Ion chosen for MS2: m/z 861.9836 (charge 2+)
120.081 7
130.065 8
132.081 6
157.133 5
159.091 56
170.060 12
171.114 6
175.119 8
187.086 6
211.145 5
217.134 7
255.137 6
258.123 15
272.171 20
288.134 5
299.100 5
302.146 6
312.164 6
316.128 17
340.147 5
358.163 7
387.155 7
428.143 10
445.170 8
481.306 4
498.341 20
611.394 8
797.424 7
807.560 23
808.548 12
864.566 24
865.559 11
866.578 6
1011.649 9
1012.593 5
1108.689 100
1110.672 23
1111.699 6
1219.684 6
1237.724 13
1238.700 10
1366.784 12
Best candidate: VAWEEPFGPVLPIIR - 99%
Modifications: none; Elemental formula: C84H127N19O20; Mass error: +1.3 ppm; Matched intensity: 61%; Measured neutral mass: 1721.953 Da; Stretches of unproven order: V1-A2, P9-L11, P12-I14
Ion assignments:
120.081 7 immonium F
130.065 8 none
132.081 6 none
157.133 5 none
159.091 56 immonium W
170.060 12 none
171.114 6 b2
175.119 8 y1
187.086 6 none
211.145 5 internal LP
217.134 7 none
255.137 6 none
258.123 15 internal AW
272.171 20 none
288.134 5 internal WE-28
299.100 5 none
302.146 6 none
312.164 6 none
316.128 17 internal WE
340.147 5 none
358.163 7 none
387.155 7 none
428.143 10 none
445.170 8 internal WEE
481.306 4 y4-17
498.341 20 y4
611.394 8 none
797.424 7 none
807.560 23 y7
808.548 12 none
864.566 24 y8
865.559 11 none
866.578 6 none
1011.649 9 y9
1012.593 5 none
1108.689 100 y10
1110.672 23 none
1111.699 6 none
1219.684 6 none
1237.724 13 y11
1238.700 10 none
1366.784 12 y12

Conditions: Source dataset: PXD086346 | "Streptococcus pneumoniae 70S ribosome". Sample species: Streptococcus pneumoniae TIGR4. Proteins were subjected to digestion with trypsin. Which instrument? Q Exactive HF.